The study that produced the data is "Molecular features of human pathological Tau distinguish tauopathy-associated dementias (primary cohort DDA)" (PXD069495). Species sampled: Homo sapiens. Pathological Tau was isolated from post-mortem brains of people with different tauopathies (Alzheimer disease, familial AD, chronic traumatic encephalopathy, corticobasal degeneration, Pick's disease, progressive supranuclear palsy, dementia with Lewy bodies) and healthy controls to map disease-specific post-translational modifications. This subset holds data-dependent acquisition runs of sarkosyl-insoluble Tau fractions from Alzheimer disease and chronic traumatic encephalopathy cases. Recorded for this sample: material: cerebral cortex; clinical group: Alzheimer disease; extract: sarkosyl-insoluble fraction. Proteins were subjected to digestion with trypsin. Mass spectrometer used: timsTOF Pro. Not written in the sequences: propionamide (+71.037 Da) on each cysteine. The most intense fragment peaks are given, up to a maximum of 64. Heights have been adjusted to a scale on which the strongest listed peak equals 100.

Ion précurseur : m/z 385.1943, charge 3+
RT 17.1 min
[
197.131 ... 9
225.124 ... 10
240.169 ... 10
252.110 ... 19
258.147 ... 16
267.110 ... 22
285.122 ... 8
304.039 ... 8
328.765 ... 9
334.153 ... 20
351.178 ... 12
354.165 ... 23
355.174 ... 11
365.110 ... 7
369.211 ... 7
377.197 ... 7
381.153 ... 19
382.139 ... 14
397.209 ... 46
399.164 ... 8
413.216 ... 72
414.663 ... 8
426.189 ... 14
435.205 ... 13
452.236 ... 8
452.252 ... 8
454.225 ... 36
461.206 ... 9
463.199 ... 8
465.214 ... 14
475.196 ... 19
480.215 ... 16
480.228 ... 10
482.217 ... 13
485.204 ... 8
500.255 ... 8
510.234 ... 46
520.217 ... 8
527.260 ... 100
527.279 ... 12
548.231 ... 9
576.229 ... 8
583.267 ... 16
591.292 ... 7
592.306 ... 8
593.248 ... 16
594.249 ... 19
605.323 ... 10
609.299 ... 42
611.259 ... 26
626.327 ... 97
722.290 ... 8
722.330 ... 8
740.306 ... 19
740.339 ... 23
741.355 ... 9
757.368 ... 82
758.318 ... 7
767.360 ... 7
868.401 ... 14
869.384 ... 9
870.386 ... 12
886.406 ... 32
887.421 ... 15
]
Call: AT[-18.0106]LEMVNHEK
Estimated probability: 0.85
Other contenders: other - 0.15
Calculated mass: 1152.5597 Da | Share of listed intensity explained: 57% | Bonds covered: 6 of 9 | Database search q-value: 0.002 | Source protein: Neurofilament medium polypeptide (NEFM, P07197) | Protein positions: 159-168 | Organism: Homo sapiens | Residues the ladder does not order: A1-T2, H8-K10
Peaks accounted for: y3 413.216, y4 527.260, y5 626.327, y6 757.368, y7 886.406, y8(2+) 500.255, b4 397.209, b7 741.355, y2-18 258.147, y6-17 740.339, y7-18 868.401, y7-17 869.384, b5-18 510.234, b6-18 609.299, a3 240.169, a4 369.211, internal-NH 252.110, internal-HE 267.110, internal-VNH 351.178, internal-NHE 381.153, internal-MVNH 482.217